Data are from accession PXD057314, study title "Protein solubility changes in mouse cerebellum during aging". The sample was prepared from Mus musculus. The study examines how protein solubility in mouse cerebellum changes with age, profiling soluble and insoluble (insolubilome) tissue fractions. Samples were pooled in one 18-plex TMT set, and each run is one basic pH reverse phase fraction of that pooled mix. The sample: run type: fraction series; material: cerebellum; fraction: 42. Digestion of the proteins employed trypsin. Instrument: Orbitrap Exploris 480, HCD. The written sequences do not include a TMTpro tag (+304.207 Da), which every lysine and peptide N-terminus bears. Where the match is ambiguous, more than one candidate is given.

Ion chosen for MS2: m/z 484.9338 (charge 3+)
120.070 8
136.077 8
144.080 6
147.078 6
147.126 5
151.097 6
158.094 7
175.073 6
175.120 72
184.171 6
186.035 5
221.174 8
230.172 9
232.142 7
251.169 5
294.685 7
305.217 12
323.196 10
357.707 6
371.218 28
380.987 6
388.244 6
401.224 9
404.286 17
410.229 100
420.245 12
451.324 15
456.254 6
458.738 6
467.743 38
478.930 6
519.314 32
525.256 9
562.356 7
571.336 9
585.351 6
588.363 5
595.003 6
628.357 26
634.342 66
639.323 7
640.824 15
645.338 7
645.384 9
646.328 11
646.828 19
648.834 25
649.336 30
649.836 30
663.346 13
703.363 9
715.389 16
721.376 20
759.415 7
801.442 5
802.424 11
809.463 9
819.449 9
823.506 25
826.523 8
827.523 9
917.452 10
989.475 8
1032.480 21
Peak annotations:
410.229: y8++
175.120: y1
634.342: b3
467.743: y9++
519.314: b2
371.218: y3-NH3
628.357: y6-NH3
1032.480: y10-NH3
721.376: b4
404.286: b1
715.389: y7-NH3
305.217: cleaved tag
802.424: y8-NH3
917.452: y9-NH3
323.196: y6++
819.449: y8
525.256: y10++
571.336: y5-NH3
401.224: y8-H2O++
645.384: y6
703.363: b4-H2O
158.094: y1-NH3
294.685: y5++
478.930: parent-H2O+++
388.244: y3
147.078: int. SS-CO
175.073: int. SS
458.738: y9-H2O++
357.707: y7-H2O++
588.363: y5
801.442: y8-H2O
251.169: y4++
Top hit: VDDSSGSIGRR
Confidence: secure, 99%
Modifications: only the fixed ones | Calculated mass: 1451.7653 Da | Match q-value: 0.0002 | Neutral mass: 1451.780 Da